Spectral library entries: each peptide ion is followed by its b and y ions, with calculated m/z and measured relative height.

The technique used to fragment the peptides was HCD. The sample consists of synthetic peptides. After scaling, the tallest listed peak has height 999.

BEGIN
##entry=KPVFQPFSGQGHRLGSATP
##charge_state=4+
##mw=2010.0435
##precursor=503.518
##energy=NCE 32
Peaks
• mz: 116.071 | I: 999 | id: y1
• mz: 217.118 | I: 50 | id: y2
• mz: 226.155 | I: 70 | id: b2
• mz: 300.679 | I: 80 | id: b5^2
• mz: 325.223 | I: 140 | id: b3
• mz: 349.205 | I: 30 | id: b6^2
• mz: 466.255 | I: 20 | id: b8^2
• mz: 472.292 | I: 210 | id: b4
• mz: 494.766 | I: 70 | id: b9^2
• mz: 540.781 | I: 20 | id: y11^2
• mz: 546.295 | I: 20 | id: b15^3
• mz: 575.306 | I: 140 | id: b16^3
• mz: 584.297 | I: 150 | id: y12^2
• mz: 587.306 | I: 30 | id: b11^2
• mz: 598.985 | I: 40 | id: b17^3
• mz: 600.350 | I: 330 | id: b5
• mz: 657.831 | I: 40 | id: y13^2
• mz: 701.394 | I: 10 | id: y7
• mz: 706.357 | I: 100 | id: y14^2
• mz: 733.886 | I: 10 | id: b13^2
• mz: 844.472 | I: 20 | id: b7
• mz: 862.455 | I: 40 | id: b16^2
• mz: 893.455 | I: 20 | id: y17^2
• mz: 895.474 | I: 20 | id: y9
• mz: 897.974 | I: 80 | id: b17^2
• mz: 1167.587 | I: 20 | id: y12
END

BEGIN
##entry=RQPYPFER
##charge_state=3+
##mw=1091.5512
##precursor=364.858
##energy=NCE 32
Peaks
• mz: 175.119 | I: 200 | id: y1
• mz: 226.119 | I: 20 | id: y3^2
• mz: 274.645 | I: 30 | id: y4^2
• mz: 285.167 | I: 999 | id: b2
• mz: 304.162 | I: 40 | id: y2
• mz: 382.220 | I: 20 | id: b3
• mz: 451.230 | I: 120 | id: y3
• mz: 545.283 | I: 40 | id: b4
• mz: 548.283 | I: 440 | id: y4
END

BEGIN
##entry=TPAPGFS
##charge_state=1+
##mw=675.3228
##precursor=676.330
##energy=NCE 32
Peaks
• mz: 199.108 | I: 160 | id: b2
• mz: 253.118 | I: 150 | id: y2
• mz: 270.145 | I: 150 | id: b3
• mz: 310.140 | I: 40 | id: y3
• mz: 367.198 | I: 30 | id: b4
• mz: 407.193 | I: 999 | id: y4
• mz: 424.219 | I: 30 | id: b5
• mz: 478.230 | I: 120 | id: y5
• mz: 571.287 | I: 30 | id: b6
• mz: 575.282 | I: 50 | id: y6
END

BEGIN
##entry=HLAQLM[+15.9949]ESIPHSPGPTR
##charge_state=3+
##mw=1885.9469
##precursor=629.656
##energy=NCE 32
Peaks
• mz: 175.119 | I: 60 | id: y1
• mz: 251.150 | I: 430 | id: b2
• mz: 282.169 | I: 20 | id: b5^2
• mz: 322.187 | I: 50 | id: b3
• mz: 355.686 | I: 120 | id: b6^2
• mz: 373.219 | I: 10 | id: y3
• mz: 376.196 | I: 100 | id: y7^2
• mz: 420.208 | I: 60 | id: b7^2
• mz: 424.722 | I: 400 | id: y8^2
• mz: 430.241 | I: 30 | id: y4
• mz: 450.246 | I: 100 | id: b4
• mz: 463.724 | I: 40 | id: b8^2
• mz: 481.264 | I: 10 | id: y9^2
• mz: 520.266 | I: 10 | id: b9^2
• mz: 524.780 | I: 10 | id: y10^2
• mz: 527.294 | I: 529 | id: y5
• mz: 563.330 | I: 170 | id: b5
• mz: 614.326 | I: 400 | id: y6
• mz: 637.322 | I: 40 | id: b11^2
• mz: 662.819 | I: 30 | id: y12^2
• mz: 680.838 | I: 30 | id: b12^2
• mz: 710.365 | I: 80 | id: b6
• mz: 719.361 | I: 50 | id: y13^2
• mz: 751.385 | I: 160 | id: y7
• mz: 783.391 | I: 20 | id: y14^2
• mz: 818.909 | I: 120 | id: y15^2
• mz: 839.408 | I: 60 | id: b7
• mz: 848.437 | I: 999 | id: y8
• mz: 875.451 | I: 40 | id: y16^2
• mz: 926.440 | I: 110 | id: b8
• mz: 961.521 | I: 40 | id: y9
• mz: 1039.524 | I: 90 | id: b9
• mz: 1177.596 | I: 50 | id: y11
• mz: 1324.631 | I: 20 | id: y12
END

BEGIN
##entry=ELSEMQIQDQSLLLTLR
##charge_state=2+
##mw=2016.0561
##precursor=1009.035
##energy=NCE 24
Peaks
• mz: 175.119 | I: 270 | id: y1
• mz: 288.203 | I: 160 | id: y2
• mz: 389.251 | I: 619 | id: y3
• mz: 459.209 | I: 150 | id: b4
• mz: 502.335 | I: 500 | id: y4
• mz: 615.419 | I: 290 | id: y5
• mz: 718.308 | I: 250 | id: b6
• mz: 815.535 | I: 210 | id: y7
• mz: 831.392 | I: 220 | id: b7
• mz: 887.972 | I: 260 | id: y15^2
• mz: 943.594 | I: 240 | id: y8
• mz: 1058.620 | I: 539 | id: y9
• mz: 1186.679 | I: 999 | id: y10
• mz: 1299.763 | I: 579 | id: y11
• mz: 1427.822 | I: 340 | id: y12
• mz: 1558.862 | I: 210 | id: y13
END